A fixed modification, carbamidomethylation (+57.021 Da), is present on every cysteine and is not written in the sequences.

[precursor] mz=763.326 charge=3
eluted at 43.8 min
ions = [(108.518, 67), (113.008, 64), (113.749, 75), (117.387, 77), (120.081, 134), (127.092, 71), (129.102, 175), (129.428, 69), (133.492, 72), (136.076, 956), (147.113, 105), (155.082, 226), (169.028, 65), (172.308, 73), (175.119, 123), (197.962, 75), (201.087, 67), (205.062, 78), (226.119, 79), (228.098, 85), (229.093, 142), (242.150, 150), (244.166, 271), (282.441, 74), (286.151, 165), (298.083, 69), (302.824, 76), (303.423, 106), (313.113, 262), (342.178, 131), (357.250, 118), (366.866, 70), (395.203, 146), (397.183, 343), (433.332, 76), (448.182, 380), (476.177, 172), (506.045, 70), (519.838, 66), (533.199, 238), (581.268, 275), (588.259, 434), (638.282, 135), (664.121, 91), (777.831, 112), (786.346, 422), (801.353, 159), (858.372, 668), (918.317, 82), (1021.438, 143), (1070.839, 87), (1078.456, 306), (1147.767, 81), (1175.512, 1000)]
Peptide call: [-17.0265]-QSGGYGPSPGGGQPGYGGYGEYGR
Confidence: 99%
Calculated monoisotopic mass: 2286.9566 Da | Explained intensity: 66% | Bonds covered: 12 of 23 | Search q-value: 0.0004 | Source protein: FHA domain-containing protein FhaA (fhaA, P71590) | Residues: 300-323 | Organism: Mycobacterium tuberculosis | Residues whose order the peaks leave open: Q1-G4, P7-S8, P9-Q13, G18-Y19, G20-E21, Y22-G23
Identified fragments:
- 1175.51: y11
- 136.08: immonium Y
- 858.37: y8
- 588.26: y11^2+
- 786.35: y16^2+
- 448.18: a5
- 397.18: int. PGGGQ
- 1078.46: y10
- 581.27: y5
- 313.11: b4
- 533.20: b6
- 155.08: int. GP
- 476.18: b5
- 801.35: y7
- 395.20: y3
- 1021.44: y9
- 175.12: y1
- 777.83: y16-17^2+
- 228.10: a3
- 226.12: int. QP

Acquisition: Species listed for the study: Homo sapiens and Mycobacterium tuberculosis H37Rv. The proteins had been digested by trypsin. Mass spectrometer: Q Exactive HF-X.